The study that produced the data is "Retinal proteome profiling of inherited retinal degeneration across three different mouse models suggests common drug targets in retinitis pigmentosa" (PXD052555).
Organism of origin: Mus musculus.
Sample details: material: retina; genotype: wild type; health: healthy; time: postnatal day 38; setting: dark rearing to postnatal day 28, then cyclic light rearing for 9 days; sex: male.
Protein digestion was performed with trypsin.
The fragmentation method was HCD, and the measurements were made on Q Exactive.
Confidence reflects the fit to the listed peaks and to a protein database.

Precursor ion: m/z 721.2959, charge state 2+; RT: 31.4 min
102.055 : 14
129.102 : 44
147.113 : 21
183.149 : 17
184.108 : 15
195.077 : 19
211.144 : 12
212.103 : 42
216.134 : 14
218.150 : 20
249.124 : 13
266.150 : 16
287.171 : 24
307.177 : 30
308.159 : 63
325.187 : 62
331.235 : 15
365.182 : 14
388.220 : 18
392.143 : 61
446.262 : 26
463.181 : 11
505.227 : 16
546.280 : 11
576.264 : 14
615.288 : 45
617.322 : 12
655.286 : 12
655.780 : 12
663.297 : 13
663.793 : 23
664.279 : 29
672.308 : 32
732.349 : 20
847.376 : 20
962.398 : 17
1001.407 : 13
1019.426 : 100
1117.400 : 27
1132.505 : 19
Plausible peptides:
1. NPLGDDDASATAS(+79.97)K | 85%
2. NPLGDDDASAT(+79.97)ASK | 10%
The doubt is over which residue is modified.
Formula: C54H89N16O28P; Precursor mass error: +0.2 ppm; Explained intensity: 71%; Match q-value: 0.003; Protein match: Rhodopsin (Rho, P15409); Location: 326-339; Protein's organism: Mus musculus; Observed mass: 1440.577 Da
Matched peaks, taking the likeliest candidate: {"1019.426": "y11-H3PO4+", "308.159": "b3-NH3+", "325.187": "b3+", "615.288": "y13-H3PO4++", "129.102": "y1-H2O+", "212.103": "b2+", "672.308": "p-H3PO4++", "307.177": "b3-H2O+", "664.279": "y13++", "1117.400": "y11+", "287.171": "y3-H3PO4+", "147.113": "y1+", "732.349": "y8-H3PO4+", "847.376": "y9-H3PO4+", "195.077": "b2-NH3+", "1132.505": "y12-H3PO4+", "388.220": "y4-H3PO4+", "183.149": "int. PL-CO", "962.398": "y10-H3PO4+", "184.108": "a2+", "365.182": "b4-NH3+", "216.134": "y2-H3PO4+", "211.144": "int. PL", "617.322": "y7-H3PO4+"}